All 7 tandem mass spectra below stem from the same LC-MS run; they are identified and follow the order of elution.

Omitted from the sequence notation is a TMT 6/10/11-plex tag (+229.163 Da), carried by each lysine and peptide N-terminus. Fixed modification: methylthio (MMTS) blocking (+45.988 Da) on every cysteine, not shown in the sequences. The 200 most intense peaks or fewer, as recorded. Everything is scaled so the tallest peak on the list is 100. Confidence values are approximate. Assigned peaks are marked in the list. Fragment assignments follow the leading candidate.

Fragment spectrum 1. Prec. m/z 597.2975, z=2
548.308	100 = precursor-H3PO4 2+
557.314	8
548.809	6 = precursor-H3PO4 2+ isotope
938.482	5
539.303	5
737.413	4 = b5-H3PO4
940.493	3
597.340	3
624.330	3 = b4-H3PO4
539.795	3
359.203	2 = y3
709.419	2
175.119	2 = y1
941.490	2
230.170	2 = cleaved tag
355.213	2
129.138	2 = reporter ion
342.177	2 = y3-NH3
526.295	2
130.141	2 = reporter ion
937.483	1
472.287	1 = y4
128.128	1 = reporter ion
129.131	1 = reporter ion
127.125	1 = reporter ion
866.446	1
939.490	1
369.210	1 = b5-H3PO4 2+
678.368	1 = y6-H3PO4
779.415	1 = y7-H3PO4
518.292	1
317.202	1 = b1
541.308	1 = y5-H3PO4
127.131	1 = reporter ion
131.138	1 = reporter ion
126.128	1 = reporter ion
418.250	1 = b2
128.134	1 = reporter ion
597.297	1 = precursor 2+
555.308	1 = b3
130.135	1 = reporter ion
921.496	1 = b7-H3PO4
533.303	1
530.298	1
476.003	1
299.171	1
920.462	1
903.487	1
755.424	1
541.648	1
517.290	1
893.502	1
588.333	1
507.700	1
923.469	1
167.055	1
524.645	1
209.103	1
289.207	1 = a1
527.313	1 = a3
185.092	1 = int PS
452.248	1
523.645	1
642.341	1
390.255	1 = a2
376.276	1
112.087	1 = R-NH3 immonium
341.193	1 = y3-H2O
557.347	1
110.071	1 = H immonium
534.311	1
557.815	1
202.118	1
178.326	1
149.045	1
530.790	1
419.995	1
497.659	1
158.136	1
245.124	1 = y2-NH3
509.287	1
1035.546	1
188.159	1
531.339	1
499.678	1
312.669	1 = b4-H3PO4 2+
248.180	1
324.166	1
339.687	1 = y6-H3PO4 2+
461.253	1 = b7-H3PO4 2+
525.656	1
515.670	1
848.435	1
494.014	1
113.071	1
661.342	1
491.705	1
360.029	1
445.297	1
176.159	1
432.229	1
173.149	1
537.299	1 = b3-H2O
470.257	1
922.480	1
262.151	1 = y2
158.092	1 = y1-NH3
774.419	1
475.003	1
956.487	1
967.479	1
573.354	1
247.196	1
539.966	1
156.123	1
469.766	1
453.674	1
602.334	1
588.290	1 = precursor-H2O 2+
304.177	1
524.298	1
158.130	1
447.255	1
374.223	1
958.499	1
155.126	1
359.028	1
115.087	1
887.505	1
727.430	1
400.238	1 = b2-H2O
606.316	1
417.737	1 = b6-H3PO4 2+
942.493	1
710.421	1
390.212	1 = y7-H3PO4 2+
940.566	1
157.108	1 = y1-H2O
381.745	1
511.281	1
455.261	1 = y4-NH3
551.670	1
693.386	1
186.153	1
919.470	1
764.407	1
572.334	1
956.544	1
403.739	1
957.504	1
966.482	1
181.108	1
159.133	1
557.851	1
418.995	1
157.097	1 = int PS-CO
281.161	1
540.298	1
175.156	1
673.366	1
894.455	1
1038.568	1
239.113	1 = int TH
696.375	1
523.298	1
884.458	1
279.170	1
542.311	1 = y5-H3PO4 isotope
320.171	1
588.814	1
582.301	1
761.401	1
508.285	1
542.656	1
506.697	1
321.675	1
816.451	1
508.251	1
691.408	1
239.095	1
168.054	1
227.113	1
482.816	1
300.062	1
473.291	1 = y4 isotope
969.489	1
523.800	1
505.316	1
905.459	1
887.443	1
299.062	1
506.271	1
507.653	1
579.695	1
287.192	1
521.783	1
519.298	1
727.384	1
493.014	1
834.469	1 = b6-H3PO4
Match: STHS[Phospho]LPSR, 0.98
Organism: Mus musculus; Residues the ladder does not order: none

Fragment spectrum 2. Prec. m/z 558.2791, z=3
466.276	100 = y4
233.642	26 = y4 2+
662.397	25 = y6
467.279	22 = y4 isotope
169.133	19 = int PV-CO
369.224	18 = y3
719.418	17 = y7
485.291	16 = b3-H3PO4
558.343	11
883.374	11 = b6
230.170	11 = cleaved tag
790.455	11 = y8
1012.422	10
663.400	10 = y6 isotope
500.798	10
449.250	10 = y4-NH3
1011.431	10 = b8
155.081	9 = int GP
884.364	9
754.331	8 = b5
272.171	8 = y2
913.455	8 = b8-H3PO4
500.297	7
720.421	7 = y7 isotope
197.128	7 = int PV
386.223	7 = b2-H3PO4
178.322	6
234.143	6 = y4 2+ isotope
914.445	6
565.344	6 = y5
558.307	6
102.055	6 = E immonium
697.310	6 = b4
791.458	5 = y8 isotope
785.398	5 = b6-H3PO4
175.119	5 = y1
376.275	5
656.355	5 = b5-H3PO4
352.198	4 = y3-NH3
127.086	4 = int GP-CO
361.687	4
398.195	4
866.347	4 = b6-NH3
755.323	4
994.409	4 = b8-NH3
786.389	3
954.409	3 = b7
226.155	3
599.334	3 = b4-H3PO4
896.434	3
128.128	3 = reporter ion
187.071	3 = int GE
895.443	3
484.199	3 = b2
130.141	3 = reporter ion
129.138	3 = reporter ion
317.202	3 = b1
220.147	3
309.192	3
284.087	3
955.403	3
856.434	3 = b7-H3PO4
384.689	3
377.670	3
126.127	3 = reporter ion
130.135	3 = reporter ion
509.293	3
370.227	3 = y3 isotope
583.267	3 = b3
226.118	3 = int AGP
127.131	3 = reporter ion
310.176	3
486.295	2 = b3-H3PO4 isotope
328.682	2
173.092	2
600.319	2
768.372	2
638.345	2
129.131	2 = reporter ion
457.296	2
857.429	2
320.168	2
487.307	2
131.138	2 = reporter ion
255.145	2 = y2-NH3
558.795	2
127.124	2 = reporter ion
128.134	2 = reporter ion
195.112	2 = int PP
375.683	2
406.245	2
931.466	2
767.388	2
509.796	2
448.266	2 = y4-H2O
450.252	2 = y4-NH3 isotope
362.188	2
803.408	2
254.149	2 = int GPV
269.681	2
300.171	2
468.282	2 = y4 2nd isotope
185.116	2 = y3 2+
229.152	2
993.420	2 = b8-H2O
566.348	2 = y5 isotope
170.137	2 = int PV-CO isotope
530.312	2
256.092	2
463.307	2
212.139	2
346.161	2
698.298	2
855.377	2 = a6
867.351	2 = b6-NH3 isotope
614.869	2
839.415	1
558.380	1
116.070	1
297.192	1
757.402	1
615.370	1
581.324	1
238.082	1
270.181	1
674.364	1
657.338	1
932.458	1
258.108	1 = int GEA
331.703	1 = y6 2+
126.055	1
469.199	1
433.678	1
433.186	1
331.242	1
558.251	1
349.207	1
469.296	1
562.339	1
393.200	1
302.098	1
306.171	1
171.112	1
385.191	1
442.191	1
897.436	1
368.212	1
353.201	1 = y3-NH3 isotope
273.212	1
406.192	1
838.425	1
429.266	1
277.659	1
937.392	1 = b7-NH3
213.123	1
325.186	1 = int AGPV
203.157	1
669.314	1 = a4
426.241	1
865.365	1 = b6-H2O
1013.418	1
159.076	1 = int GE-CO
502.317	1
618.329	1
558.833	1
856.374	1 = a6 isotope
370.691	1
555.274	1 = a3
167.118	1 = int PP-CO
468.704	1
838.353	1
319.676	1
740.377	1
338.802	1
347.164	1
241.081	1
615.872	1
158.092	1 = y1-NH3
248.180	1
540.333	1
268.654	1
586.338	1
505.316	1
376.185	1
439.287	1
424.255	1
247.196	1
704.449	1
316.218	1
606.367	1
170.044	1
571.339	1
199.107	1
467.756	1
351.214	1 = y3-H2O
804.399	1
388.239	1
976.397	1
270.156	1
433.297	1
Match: SS[Phospho]VNGEAGPVPPPR, 0.95; S[Phospho]SVNGEAGPVPPPR, 0.05
Organism: Mus musculus; Residues the ladder does not order: none

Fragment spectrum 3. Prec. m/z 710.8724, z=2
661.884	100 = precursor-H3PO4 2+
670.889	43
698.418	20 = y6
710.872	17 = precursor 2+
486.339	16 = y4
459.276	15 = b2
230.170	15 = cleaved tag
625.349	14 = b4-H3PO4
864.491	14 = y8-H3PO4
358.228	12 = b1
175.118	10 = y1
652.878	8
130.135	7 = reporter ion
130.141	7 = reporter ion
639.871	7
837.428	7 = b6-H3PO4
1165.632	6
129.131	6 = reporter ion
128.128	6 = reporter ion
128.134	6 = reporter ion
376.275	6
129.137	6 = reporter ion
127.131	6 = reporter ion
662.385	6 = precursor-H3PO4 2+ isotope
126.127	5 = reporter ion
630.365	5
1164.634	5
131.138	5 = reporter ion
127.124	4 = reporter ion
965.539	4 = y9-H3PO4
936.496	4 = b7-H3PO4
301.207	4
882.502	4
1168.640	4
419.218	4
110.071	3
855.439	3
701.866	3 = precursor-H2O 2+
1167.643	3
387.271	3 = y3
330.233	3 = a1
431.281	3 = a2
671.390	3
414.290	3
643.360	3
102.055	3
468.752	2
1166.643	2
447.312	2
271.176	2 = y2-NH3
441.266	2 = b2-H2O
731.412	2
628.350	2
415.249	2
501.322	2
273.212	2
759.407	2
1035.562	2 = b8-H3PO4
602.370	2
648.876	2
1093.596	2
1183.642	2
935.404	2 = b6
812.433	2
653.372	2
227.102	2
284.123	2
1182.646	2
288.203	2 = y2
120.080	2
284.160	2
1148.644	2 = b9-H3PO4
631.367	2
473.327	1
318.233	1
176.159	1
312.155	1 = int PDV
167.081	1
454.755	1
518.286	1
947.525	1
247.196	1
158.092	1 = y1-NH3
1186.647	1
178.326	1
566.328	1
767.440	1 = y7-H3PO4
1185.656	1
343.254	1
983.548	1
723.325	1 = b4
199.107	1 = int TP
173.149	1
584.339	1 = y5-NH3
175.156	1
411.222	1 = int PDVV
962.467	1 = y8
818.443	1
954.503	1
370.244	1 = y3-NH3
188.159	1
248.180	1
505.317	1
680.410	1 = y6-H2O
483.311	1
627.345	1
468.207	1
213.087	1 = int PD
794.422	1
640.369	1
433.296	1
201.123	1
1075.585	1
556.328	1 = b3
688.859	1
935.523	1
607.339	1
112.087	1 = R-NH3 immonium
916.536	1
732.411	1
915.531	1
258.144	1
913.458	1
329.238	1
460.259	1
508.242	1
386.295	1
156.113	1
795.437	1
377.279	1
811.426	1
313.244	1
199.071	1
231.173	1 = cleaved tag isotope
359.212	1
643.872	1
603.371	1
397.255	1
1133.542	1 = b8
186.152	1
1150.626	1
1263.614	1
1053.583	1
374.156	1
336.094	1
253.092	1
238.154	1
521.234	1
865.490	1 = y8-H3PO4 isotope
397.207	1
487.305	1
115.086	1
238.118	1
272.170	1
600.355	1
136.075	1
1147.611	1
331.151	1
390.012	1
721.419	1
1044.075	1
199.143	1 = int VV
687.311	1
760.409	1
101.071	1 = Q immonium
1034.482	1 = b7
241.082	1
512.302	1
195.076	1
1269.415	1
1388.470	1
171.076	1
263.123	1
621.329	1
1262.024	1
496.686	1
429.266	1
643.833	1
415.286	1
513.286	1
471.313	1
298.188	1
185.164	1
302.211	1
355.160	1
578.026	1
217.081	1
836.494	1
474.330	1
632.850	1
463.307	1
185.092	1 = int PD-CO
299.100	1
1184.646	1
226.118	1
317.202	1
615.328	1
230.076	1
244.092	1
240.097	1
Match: QTPS[Phospho]PDVVLR, 0.99
Organism: Mus musculus; Residues the ladder does not order: P5-D6

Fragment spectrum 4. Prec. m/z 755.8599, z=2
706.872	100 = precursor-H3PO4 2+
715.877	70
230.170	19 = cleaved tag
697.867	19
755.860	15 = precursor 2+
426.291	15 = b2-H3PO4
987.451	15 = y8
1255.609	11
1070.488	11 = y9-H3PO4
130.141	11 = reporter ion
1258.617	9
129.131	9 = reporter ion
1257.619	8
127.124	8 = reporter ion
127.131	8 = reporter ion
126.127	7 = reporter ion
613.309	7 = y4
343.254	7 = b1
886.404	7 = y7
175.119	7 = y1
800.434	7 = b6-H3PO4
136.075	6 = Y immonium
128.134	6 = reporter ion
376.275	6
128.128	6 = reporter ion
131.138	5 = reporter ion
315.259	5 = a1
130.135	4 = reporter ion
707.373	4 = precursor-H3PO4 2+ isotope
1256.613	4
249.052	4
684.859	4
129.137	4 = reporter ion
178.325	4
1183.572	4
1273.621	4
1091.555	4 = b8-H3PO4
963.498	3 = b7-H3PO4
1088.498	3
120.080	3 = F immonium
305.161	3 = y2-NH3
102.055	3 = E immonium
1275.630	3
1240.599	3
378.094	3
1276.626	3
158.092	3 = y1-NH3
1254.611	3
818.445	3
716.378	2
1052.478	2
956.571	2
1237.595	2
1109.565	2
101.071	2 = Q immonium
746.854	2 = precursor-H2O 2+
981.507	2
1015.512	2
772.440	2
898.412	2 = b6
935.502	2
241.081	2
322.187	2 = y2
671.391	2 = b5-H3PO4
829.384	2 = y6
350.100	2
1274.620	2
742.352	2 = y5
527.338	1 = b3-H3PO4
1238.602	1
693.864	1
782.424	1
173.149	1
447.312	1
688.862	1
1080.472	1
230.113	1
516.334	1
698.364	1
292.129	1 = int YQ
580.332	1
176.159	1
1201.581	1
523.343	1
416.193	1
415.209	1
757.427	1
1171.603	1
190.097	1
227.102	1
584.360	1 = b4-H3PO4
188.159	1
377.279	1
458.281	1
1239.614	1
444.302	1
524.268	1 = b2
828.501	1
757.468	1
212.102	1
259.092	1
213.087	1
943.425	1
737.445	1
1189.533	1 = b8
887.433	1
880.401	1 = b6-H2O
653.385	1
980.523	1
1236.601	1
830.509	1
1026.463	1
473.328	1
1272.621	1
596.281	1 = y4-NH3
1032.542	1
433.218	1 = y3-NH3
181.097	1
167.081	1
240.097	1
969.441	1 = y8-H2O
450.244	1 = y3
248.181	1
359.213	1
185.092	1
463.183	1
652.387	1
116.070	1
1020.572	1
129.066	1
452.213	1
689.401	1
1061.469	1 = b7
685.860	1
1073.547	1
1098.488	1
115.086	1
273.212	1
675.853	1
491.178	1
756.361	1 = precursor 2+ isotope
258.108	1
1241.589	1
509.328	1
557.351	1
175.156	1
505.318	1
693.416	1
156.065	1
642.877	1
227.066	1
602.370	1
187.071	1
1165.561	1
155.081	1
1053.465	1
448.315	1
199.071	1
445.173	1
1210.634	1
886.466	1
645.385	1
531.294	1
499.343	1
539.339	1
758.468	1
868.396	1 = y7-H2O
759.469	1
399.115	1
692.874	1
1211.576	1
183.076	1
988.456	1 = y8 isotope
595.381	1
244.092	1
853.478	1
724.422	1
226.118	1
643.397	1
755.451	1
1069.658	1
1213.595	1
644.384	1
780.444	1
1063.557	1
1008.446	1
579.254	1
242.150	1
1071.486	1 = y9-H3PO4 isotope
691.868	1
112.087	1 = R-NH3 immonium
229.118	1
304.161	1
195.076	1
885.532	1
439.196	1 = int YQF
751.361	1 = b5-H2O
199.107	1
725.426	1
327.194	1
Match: LT[Phospho]TGSEYQFR, 0.99
Organism: Mus musculus; Residues the ladder does not order: none

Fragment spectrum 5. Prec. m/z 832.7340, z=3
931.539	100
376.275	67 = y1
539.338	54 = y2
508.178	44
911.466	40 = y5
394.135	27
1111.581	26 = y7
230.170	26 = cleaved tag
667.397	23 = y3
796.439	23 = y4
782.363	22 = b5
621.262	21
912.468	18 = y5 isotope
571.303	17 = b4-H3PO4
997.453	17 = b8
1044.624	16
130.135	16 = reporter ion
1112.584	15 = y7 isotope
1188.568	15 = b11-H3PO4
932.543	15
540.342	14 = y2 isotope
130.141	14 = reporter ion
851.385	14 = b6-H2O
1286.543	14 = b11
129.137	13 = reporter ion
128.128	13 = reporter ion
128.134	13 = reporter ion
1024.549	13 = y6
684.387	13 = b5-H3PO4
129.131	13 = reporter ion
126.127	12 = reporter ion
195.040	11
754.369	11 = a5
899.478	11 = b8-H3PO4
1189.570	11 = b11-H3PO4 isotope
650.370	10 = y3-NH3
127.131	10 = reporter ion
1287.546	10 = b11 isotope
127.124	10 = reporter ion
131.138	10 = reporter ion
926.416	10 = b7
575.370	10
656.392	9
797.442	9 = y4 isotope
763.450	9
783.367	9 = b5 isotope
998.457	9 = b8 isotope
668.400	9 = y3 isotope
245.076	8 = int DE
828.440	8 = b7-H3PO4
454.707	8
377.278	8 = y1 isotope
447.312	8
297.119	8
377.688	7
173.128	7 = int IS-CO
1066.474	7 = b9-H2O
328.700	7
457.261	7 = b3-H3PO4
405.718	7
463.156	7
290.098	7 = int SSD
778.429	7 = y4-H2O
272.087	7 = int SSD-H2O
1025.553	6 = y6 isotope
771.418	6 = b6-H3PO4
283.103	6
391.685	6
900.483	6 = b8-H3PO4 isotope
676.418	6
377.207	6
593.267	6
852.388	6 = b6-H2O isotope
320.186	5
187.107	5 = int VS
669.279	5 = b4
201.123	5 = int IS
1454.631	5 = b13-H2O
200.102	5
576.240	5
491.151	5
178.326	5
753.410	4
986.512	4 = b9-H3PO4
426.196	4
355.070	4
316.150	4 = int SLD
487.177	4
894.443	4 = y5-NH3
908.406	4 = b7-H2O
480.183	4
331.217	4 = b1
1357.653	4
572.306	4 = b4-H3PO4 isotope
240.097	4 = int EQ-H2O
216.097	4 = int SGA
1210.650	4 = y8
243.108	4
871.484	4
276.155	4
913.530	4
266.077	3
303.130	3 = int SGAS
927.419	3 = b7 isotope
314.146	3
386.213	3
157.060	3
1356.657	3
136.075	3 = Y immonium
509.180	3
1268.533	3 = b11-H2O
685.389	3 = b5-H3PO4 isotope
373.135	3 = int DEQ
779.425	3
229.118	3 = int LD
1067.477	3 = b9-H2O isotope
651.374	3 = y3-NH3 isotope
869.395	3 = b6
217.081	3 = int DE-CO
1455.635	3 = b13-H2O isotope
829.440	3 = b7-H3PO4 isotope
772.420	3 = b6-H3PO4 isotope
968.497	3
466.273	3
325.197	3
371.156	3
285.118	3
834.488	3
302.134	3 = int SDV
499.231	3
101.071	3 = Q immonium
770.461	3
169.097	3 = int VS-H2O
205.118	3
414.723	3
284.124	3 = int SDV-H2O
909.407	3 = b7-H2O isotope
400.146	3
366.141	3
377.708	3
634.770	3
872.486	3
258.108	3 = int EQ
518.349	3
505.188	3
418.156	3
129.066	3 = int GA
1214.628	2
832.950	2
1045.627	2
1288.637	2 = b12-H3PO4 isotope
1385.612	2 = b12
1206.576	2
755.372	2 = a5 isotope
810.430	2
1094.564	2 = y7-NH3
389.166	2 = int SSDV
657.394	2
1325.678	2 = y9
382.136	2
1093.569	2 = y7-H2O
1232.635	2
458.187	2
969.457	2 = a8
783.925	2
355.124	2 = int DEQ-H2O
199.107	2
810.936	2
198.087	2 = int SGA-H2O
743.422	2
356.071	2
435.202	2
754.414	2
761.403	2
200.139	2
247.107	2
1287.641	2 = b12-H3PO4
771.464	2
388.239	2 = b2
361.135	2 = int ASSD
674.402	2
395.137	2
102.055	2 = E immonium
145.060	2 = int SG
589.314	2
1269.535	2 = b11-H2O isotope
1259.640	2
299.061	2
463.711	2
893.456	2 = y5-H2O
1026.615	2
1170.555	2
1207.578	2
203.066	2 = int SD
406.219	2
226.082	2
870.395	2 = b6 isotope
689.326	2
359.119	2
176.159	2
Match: TGS[Phospho]NISGASSDVSLDEQYK, 0.98
Organism: Mus musculus; Residues the ladder does not order: S3-N4

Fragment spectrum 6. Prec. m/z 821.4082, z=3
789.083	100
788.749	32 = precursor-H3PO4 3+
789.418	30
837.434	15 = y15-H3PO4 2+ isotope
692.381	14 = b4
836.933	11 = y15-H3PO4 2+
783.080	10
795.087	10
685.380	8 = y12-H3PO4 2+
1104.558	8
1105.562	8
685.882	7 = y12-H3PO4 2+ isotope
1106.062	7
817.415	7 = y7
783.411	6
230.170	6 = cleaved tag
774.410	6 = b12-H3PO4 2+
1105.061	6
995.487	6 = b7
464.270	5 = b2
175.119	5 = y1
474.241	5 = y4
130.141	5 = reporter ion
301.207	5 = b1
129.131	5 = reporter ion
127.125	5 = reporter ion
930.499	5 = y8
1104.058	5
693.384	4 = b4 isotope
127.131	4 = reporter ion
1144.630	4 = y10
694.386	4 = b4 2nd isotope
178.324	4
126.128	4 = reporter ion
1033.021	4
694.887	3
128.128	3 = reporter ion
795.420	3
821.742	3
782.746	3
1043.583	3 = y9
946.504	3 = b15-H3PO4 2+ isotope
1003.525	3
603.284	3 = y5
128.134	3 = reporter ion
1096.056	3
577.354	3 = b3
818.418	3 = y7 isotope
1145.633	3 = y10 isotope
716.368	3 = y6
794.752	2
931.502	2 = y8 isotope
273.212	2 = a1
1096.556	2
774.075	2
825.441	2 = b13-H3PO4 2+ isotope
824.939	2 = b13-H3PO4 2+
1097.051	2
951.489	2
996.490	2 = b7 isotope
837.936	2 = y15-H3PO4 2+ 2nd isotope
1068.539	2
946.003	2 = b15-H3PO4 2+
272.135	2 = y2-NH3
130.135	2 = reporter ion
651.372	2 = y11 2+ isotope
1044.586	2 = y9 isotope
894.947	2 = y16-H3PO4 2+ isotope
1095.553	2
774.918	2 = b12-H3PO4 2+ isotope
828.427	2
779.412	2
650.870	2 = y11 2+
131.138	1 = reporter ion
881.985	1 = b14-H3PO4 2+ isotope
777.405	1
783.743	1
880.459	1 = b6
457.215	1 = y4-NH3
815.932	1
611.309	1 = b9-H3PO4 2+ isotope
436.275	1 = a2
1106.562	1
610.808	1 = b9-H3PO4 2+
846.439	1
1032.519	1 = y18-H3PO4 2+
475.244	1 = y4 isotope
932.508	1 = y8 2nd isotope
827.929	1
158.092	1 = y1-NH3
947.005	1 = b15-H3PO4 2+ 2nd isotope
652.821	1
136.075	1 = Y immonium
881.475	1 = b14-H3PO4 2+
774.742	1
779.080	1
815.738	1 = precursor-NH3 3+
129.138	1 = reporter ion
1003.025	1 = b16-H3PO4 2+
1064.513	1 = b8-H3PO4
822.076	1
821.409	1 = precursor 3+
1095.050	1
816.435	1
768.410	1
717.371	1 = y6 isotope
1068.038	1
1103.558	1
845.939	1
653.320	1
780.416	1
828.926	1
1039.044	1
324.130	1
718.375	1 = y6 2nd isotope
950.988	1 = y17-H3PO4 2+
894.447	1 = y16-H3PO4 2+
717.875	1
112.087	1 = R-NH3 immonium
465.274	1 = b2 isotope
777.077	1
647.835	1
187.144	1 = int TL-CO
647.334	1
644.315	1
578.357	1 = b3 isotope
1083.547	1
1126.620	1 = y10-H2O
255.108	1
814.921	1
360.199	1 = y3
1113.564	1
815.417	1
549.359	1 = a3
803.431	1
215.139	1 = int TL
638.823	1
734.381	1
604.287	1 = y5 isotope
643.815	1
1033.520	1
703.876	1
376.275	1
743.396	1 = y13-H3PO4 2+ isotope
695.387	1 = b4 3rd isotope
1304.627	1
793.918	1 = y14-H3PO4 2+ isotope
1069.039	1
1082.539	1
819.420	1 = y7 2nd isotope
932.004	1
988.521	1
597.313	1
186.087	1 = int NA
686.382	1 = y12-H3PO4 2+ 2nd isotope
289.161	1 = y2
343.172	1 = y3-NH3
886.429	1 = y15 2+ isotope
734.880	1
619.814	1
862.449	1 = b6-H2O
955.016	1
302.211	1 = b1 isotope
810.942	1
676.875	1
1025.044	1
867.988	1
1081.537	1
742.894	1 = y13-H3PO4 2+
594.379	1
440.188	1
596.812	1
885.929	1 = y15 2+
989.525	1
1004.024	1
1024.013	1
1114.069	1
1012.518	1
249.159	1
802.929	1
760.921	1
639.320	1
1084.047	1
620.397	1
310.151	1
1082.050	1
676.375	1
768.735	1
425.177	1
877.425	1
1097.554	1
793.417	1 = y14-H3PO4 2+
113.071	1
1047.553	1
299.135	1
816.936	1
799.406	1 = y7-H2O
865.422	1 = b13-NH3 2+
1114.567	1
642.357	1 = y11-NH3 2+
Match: AYIDSTDS[Phospho]RTLLTIENANR, 0.99
Organism: Mus musculus; Residues the ladder does not order: S5-T6

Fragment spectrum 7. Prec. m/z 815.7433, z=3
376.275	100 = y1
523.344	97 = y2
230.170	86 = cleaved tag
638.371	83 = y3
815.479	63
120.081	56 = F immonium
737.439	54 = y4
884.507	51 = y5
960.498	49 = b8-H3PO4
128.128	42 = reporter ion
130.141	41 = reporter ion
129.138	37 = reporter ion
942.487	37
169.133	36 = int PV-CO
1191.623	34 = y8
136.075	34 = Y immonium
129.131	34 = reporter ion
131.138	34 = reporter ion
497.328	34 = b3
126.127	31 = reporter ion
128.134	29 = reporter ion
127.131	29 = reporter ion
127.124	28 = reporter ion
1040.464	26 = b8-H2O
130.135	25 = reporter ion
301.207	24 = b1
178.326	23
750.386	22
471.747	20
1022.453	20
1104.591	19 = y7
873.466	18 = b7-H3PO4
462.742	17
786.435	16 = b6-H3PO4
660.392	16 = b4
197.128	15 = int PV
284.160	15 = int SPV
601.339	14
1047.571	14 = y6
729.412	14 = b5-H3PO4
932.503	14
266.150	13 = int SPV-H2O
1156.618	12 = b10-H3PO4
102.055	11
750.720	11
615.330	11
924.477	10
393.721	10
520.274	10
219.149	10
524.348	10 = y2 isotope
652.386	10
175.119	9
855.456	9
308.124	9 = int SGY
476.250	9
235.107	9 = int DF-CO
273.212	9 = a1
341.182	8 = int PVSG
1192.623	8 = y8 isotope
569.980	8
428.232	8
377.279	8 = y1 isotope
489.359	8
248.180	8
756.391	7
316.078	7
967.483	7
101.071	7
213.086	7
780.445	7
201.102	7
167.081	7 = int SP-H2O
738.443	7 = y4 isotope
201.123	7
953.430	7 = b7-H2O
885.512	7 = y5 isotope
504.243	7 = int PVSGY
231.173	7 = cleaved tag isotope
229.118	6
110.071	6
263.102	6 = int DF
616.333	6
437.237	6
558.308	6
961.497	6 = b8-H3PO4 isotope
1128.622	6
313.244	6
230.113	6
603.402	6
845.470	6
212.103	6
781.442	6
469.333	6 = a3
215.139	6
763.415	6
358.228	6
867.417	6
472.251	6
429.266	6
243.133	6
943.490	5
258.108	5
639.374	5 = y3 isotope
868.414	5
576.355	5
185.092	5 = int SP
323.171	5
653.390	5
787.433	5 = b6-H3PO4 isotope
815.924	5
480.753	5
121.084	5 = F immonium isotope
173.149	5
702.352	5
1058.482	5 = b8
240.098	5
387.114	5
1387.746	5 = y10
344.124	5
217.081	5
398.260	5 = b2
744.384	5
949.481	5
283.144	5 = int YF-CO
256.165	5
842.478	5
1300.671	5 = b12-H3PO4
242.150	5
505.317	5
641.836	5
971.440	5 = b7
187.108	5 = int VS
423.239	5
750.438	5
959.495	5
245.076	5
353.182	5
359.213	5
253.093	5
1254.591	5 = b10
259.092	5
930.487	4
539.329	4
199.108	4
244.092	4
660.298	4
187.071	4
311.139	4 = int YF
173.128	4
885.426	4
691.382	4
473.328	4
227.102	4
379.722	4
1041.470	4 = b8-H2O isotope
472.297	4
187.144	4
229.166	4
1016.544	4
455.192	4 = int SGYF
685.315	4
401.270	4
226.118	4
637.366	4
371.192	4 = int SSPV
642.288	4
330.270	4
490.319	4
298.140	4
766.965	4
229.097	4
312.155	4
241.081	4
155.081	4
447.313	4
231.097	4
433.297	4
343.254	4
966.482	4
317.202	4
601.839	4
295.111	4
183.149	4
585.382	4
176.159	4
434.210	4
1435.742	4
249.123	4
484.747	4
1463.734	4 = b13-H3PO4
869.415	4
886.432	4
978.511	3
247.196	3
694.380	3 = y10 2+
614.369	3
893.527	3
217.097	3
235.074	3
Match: APVYS[Phospho]GSSPVSGYFVDFK, 0.99
Organism: Mus musculus; Residues the ladder does not order: S5-S7, P9-V10

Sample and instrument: Species of origin: Mus musculus. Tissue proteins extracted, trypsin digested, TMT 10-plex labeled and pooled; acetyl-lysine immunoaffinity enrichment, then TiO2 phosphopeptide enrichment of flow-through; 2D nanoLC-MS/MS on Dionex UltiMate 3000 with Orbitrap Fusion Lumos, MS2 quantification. Recorded for this sample: strain: C57BL/6J; material: quadriceps muscle; extract: TiO2 phosphopeptide enrichment (acetyl-lysine flow-through); sex: female; mixed groups: young, aged, aged + Corylin, pooled reference. Enzyme: trypsin. Measurements were performed with Orbitrap Fusion Lumos as the instrument.